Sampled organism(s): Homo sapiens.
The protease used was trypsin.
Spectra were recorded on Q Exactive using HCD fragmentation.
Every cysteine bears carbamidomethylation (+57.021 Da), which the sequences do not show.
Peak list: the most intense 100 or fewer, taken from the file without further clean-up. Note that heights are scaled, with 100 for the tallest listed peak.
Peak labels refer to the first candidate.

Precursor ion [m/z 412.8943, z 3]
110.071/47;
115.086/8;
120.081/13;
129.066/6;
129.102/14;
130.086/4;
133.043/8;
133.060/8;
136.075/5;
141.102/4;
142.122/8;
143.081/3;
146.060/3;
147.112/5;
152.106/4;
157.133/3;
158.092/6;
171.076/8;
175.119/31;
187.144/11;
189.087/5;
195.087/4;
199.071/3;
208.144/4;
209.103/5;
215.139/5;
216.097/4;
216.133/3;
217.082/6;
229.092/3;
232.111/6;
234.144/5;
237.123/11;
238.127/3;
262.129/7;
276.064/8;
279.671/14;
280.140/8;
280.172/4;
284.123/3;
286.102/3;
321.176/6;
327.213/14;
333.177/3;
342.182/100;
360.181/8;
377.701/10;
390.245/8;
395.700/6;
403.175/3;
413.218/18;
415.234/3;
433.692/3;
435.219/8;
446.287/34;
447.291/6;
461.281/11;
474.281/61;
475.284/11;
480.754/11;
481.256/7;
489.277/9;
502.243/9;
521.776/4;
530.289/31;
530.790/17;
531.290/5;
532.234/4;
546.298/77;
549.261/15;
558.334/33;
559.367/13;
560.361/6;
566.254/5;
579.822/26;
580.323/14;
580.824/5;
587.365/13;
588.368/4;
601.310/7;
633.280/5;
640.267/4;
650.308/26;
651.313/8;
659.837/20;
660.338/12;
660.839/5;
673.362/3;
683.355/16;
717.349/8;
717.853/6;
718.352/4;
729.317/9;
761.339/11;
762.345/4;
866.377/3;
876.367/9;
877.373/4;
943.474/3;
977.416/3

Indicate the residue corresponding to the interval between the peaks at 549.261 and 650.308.
It works out to 101.047, which fits threonine (T) (residue mass 101.048).

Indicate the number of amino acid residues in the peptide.
Number of residues: 11.

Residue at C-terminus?
Lysine, written K.

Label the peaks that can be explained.
y1 147.112, y2 234.144, y3 321.176, y4 435.219, y5 549.261, y6 650.308, b3 327.213, b4 474.281, b5 587.365, y1-H2O 129.102, y1-NH3 130.086, y2-H2O 216.133, y5-NH3 532.234, y6-NH3 633.280, a4 446.287, a5 559.367, imm. F 120.081, a4 iso1 447.291, b4 iso1 475.284, b5 iso1 588.368, y6 iso1 651.313

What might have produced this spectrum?
RLGFITNNSSK [99%]

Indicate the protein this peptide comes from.
Glycerol-3-phosphate phosphatase (PGP, A6NDG6), residues 62 to 72.

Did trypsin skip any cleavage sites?
1; cleavage was missed after R1.